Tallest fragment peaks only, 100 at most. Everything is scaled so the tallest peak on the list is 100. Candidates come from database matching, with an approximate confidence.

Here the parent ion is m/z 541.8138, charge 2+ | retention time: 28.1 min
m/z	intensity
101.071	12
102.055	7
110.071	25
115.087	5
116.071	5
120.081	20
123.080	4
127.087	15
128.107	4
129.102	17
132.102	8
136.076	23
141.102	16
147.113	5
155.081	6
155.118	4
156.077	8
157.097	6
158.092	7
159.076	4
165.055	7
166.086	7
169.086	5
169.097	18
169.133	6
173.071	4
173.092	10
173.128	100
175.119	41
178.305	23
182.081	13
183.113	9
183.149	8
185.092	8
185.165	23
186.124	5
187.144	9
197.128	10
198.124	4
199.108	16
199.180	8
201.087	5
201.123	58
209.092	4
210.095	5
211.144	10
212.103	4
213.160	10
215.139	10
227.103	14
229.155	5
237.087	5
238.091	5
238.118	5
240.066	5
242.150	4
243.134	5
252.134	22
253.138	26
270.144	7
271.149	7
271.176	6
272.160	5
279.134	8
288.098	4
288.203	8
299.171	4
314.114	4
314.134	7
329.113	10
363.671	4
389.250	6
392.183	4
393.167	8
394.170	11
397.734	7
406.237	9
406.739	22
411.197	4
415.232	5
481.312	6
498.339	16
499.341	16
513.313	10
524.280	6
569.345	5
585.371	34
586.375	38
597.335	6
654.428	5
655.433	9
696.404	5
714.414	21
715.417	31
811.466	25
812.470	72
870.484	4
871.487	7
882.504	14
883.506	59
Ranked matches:
#1 TVAPESPLLR: 0.99
Modifications: none; Precursor error: -0.1 ppm; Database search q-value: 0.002; Species: Scylla paramamosain; Stretches of unproven order: T1-V2, P7-L8
Fragment assignments: 102.055: Imm-E | 158.092: y1-NH3 | 173.128: a2 | 175.119: y1 | 183.113: b2-H2O | 201.123: b2 | 271.176: y2-NH3 | 272.160: b3 | 288.203: y2 | 314.134: internal PES | 406.237: y7++ | 481.312: y4-NH3 | 498.339: y4 | 585.371: y5 | 696.404: y6-H2O | 714.414: y6 | 811.466: y7 | 882.504: y8

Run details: The biological source of the sample is Scylla paramamosain. Digested with trypsin. MS/MS on Orbitrap Fusion Lumos, fragmentation by HCD.